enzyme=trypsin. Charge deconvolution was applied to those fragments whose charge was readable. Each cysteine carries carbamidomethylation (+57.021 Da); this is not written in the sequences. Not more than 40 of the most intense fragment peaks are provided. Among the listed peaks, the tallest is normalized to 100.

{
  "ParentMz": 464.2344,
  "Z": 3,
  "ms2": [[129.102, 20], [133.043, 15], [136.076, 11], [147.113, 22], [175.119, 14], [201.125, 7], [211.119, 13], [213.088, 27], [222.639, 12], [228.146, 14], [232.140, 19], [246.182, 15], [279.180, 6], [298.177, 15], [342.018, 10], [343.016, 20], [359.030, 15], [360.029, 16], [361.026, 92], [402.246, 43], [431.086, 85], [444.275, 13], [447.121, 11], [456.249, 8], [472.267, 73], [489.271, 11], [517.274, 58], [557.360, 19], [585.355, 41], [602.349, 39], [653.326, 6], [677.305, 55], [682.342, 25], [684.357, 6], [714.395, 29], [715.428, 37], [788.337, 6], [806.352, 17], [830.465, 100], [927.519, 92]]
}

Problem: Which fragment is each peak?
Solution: b4 = 472.267; y5 = 517.274; y6 = 677.305; y4 = 402.246; b5 = 585.355; b6 = 714.395; a5 = 557.360; y2 = 232.140; y7 = 806.352; immonium C(cam) = 133.043; b2 = 228.146; y1 = 175.119; b2-17 = 211.119; a4 = 444.275; y7-18 = 788.337

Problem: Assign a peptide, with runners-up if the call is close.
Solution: ARPFIECN[+0.9840]GLGR 0.99

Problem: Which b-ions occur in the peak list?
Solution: b2, b4, b5 and b6.

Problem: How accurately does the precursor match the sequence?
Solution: -0.7 ppm, based on a calculated m/z of 464.2347.

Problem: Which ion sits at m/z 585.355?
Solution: mz=585.355; ion=b5; description=the first 5 residues (ARPFI), charge 1+